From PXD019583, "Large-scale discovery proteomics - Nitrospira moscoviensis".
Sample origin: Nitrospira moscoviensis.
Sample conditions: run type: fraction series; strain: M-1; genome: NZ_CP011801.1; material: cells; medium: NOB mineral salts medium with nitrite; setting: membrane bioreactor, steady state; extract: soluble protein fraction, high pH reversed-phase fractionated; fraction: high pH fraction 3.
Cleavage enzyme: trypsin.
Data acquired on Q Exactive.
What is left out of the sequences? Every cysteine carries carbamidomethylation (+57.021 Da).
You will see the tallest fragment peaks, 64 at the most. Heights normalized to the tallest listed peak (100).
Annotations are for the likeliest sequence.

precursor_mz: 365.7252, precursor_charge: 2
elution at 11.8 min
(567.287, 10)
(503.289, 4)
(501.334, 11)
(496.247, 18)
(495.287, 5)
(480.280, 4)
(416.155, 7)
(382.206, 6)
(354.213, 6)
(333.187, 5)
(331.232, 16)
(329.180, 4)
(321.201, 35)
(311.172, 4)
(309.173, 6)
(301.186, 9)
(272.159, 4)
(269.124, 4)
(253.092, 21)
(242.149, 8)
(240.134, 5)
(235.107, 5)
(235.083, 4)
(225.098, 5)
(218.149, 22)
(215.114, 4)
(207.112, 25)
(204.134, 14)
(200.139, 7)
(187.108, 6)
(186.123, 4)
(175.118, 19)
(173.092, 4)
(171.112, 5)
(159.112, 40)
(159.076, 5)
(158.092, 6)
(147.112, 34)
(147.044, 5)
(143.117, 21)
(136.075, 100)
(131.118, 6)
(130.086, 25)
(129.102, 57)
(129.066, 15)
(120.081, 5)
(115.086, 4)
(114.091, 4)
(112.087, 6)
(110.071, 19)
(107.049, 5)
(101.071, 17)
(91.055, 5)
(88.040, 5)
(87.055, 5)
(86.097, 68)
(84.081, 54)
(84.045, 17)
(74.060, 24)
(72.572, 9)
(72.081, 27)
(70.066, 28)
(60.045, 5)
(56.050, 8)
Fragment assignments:
m/z 147.112: y1
m/z 218.149: y2
m/z 331.232: y3
m/z 501.334: y5
m/z 129.066: b2
m/z 129.102: y1-18
m/z 130.086: y1-17
m/z 200.139: y2-18
m/z 321.201: y7-18(2+)
m/z 269.124: b4-18
m/z 382.206: b5-18
m/z 495.287: b6-18
m/z 101.071: a2
m/z 272.159: internal-TGI
m/z 329.180: internal-GTGI
m/z 74.060: imm. T
m/z 84.081: imm. K-17
m/z 86.097: imm. L/I
Proposed sequence: AGTGILAK, 0.99
Molecular formula: C32H59N9O10
Calculated mass: 729.4385 Da
Mass error: -3.6 ppm
Backbone bonds with an ion: 5 of 7
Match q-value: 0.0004
Species: Nitrospira moscoviensis
Measured neutral mass: 729.436 Da